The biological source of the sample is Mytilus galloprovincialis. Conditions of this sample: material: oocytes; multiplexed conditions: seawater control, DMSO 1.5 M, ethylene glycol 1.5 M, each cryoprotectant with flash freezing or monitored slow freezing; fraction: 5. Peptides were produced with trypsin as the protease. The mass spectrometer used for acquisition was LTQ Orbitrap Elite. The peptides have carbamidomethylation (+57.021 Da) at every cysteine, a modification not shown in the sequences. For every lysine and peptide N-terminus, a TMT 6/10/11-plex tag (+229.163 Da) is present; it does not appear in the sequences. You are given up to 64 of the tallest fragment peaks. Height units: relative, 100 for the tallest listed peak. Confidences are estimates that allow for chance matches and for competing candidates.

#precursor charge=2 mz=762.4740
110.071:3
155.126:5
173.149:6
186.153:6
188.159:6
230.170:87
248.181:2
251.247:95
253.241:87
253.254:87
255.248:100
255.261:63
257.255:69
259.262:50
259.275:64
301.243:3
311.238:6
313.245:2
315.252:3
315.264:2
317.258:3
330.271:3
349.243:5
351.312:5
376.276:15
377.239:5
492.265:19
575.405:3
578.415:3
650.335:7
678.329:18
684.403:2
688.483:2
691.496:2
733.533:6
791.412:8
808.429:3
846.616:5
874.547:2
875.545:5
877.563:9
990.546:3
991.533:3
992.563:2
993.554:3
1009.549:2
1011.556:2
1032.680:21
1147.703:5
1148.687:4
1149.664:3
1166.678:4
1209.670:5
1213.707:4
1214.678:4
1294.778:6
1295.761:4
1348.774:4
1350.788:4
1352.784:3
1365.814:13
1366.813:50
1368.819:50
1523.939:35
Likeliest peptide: FDGELKK
Confidence in the match: more likely than not, 80%
Other possibilities: FDGEIKK [less likely, 5%]
Neutral mass: 1522.933 Da
What each peak is, taking the likeliest candidate:
mz,ion
230.170,whole tag
349.243,a1
376.276,y1
377.239,b1
492.265,b2
650.335,a4
678.329,b4
733.533,y2
791.412,b5
846.616,y3
1032.680,y5
1147.703,y6
1523.939,precursor